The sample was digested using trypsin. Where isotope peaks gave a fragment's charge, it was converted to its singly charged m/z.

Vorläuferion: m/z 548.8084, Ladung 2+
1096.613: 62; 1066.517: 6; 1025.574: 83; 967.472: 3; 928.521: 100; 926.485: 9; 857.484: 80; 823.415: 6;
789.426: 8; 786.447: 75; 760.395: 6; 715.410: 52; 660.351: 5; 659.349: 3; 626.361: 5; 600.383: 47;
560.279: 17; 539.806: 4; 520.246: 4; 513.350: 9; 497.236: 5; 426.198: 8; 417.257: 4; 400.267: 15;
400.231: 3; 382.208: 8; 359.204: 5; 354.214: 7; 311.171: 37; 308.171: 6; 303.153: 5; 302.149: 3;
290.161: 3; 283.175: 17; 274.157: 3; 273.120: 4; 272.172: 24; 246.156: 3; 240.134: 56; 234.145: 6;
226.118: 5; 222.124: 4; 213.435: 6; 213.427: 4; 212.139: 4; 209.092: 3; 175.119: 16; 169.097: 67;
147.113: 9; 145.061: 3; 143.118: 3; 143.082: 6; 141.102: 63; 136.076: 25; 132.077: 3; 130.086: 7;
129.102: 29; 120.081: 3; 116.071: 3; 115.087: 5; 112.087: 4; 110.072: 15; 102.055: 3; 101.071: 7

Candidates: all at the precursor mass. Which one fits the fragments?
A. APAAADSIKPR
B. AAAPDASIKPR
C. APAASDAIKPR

Choice A (APAAADSIKPR).

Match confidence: 0.99
Interpreted peaks: y1 175.119, y2 272.172, y3 400.267, y4 513.350, y5 600.383, y6 715.410, y7 786.447, y8 857.484, y9 928.521, y10 1025.574, b2 169.097, b3 240.134, b4 311.171, b5 382.208, b6 497.236, b3-H2O 222.124, a2 141.102, a3 212.139, a4 283.175, a5 354.214, precursor-H2O^2+ 539.806, precursor 1096.613, int. AA-CO 115.087, int. AA 143.082, int. PAAAD 426.198, immonium R-NH3 112.087